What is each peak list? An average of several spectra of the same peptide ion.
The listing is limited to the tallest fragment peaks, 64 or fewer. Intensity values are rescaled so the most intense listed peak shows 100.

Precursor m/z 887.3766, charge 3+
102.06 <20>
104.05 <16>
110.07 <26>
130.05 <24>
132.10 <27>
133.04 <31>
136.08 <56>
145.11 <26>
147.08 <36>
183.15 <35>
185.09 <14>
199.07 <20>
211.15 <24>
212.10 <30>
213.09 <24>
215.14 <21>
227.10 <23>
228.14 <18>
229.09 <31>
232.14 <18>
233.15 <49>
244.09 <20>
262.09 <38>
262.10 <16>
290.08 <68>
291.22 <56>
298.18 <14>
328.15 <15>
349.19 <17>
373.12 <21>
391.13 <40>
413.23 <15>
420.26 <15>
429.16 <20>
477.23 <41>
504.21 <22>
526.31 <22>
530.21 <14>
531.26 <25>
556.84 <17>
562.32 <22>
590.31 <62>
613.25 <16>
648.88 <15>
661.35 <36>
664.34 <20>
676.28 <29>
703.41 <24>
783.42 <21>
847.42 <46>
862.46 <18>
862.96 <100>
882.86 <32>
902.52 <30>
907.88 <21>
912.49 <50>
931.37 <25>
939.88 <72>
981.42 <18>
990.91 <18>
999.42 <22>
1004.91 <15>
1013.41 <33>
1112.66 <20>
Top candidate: (+144.10)-AM(+15.99)NIAADMC(+57.02)C(+57.02)HTNNNFIC(+57.02)ETL 90%
PTMs: an iTRAQ 4-plex tag on the N-terminus, oxidation on M2, carbamidomethylation on C9, carbamidomethylation on C10 and carbamidomethylation on C18 | Formula: C104[13C]3H170N31[15N]O37S5 | Bonds covered: 9 of 20 | Order not shown by the fragments: A1-N3, A6-D7, M8-N14, I17-E19
Fragment annotation: Imm-E at 102.06; Imm-M at 104.05; Imm-H at 110.07; y(1) at 132.10; Imm-C(cam) at 133.04; intact tag at 145.11; y(2)-H2O at 215.14; y(2) at 233.15; int(C(+57.02)ET-H2O) at 373.12; int(C(+57.02)ET) at 391.13; b(3)-CH4SO at 413.23; b(3) at 477.23; y(4)-H2O at 504.21; b(4)-CH4SO at 526.31; a(4) at 562.32; b(4) at 590.31; b(5) at 661.35; b(7)-CH4SO at 783.42; b(7) at 847.42; b(14)^2+ at 882.86; b(15)-NH3^2+ at 931.37; b(15)^2+ at 939.88; b(16)-NH3^2+ at 1004.91; b(16)^2+ at 1013.41

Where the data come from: Sample organism: Plasmodium falciparum. Frag. method: HCD.